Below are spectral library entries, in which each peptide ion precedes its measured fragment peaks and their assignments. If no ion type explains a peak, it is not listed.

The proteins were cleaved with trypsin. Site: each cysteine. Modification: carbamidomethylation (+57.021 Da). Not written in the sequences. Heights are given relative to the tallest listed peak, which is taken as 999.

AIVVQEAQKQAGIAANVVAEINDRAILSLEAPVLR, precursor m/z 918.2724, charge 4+
{284.197, 472} = b3,{467.291, 81} = y4-NH3,{484.330, 81} = y4,{548.307, 143} = b10 2+,{555.362, 999} = y5,{583.839, 82} = b11 2+,{612.337, 92} = b12 2+,{640.372, 162} = b6,
{684.403, 415} = y6,{840.503, 127} = y15 2+,{884.529, 152} = y8,{990.070, 687} = y18 2+,{1039.599, 110} = y19 2+,{1096.607, 176} = y20 2+,{1132.123, 114} = y21 2+,{1167.665, 116} = y22 2+,
{1337.829, 366} = y12,{1880.060, 743} = y17
ID confidence: 0.99

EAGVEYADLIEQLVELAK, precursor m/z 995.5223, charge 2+
{147.113, 353} = y1,{157.097, 334} = internal-GV,{173.093, 178} = a2,{183.077, 890} = b2-H2O,{185.165, 133} = internal-LV-CO,{200.139, 156} = y2-H2O,{201.087, 373} = b2,{201.124, 185} = y2-NH3,
{213.160, 183} = internal-LV,{215.139, 138} = internal-IE-CO,{218.150, 342} = y2,{228.134, 267} = internal-AGV,{229.118, 496} = internal-VE,{240.098, 436} = b3-H2O,{242.150, 175} = internal-QL,{243.133, 283} = internal-IE,
{258.109, 918} = b3,{265.119, 211} = internal-EY-CO,{275.103, 178} = internal-EY-H2O,{286.139, 275} = internal-GVE,{293.115, 223} = internal-EY,{300.156, 203} = internal-ADL,{329.182, 592} = a4,{331.235, 373} = y3,
{339.167, 999} = b4-H2O,{342.202, 427} = internal-DLI,{350.135, 310} = internal-YAD,{353.183, 280} = internal-IEQ-H2O,{357.177, 428} = b4,{371.193, 453} = internal-IEQ,{413.240, 183} = internal-ADLI,{442.267, 295} = y4-H2O,
{460.278, 616} = y4,{463.220, 184} = internal-VEYA,{468.210, 616} = b5-H2O,{471.249, 165} = internal-DLIE,{479.179, 153} = internal-EYAD,{484.279, 159} = internal-LIEQ,{486.221, 129} = b5,{559.345, 549} = y5,
{672.431, 305} = y6,{800.494, 262} = y7,{929.530, 531} = y8,{1042.617, 474} = y9,{1155.708, 119} = y10,{1270.721, 372} = y11,{1341.765, 165} = y12
ID confidence: 0.99